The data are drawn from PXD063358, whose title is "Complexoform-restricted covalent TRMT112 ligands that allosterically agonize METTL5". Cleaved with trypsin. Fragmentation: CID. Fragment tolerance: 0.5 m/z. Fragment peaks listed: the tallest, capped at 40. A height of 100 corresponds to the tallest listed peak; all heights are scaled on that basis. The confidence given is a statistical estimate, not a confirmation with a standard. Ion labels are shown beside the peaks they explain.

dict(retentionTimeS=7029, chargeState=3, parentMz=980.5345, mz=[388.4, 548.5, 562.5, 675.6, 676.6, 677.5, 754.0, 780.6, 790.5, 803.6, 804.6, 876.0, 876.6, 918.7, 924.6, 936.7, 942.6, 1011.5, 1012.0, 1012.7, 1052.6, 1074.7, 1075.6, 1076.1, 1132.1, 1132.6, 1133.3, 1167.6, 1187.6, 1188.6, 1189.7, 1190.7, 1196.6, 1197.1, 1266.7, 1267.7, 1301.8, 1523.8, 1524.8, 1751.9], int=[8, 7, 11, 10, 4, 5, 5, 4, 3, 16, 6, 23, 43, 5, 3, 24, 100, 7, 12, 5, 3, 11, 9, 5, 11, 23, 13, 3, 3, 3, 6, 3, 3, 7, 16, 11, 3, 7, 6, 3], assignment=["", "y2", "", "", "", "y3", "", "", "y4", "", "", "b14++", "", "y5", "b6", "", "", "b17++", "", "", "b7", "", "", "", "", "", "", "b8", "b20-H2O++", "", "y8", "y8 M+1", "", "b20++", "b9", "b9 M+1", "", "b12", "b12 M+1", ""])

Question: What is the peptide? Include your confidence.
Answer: (tmtpro)-GLQGTYQDVGSLNIGDVQLEK(tmtpro)P (0.99)

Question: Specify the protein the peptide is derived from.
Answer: B-cell antigen receptor complex-associated protein alpha chain (CD79A, P11912), residues 205 to 226.

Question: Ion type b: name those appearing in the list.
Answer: b6, b7, b8, b9, b12, b14, b17 and b20.

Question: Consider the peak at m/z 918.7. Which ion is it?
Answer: m/z: 918.7 | Ion: y5 | Description: the last 5 residues (QLEKP), charge 1+

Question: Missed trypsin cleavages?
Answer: None present.